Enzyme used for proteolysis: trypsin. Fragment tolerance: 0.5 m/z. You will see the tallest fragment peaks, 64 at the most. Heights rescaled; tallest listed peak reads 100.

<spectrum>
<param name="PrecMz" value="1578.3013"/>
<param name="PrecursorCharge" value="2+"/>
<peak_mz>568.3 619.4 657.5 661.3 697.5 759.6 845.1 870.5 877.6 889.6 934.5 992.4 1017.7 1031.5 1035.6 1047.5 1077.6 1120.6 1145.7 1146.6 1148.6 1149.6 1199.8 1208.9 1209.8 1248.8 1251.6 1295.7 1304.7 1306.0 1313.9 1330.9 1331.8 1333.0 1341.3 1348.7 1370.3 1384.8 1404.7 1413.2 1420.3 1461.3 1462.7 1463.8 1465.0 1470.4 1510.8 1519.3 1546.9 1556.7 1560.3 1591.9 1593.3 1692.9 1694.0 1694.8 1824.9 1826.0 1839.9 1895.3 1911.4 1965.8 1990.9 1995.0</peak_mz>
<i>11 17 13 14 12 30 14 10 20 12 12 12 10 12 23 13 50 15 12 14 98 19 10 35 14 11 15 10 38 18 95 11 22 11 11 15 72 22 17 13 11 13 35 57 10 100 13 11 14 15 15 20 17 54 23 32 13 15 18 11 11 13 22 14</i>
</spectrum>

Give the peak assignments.
759.6,y7
870.5,y8-18
877.6,b8
1077.6,b10
1120.6,a11
1145.7,y10
1148.6,b11
1149.6,b11 M+1
1208.9,y22(2+)
1248.8,b23(2+)
1313.9,y24(2+)
1331.8,y12
1333.0,y12 M+1
1370.3,y25(2+)
1462.7,y13
1463.8,b14
1465.0,b14 M+1
1470.4,y27(2+)
1546.9,b15-18
1591.9,y14
1692.9,y15
1824.9,b17
1826.0,b17 M+1
1839.9,y16

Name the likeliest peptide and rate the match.
TDTVLPIHAEAPAFTEMSVEQEVLETGIK - 99%

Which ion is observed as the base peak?
The ion y27(2+) gives the peak at m/z 1470.4; it corresponds to the last 27 residues (TVLPIHAEAPAFTEMSVEQEVLETGIK), charge 2+.

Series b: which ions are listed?
b8, b10, b11, b14, b17 and b23.

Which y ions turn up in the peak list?
y7, y10, y12, y13, y14, y15, y16, y22, y24, y25 and y27.

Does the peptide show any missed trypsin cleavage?
Missed sites: 0.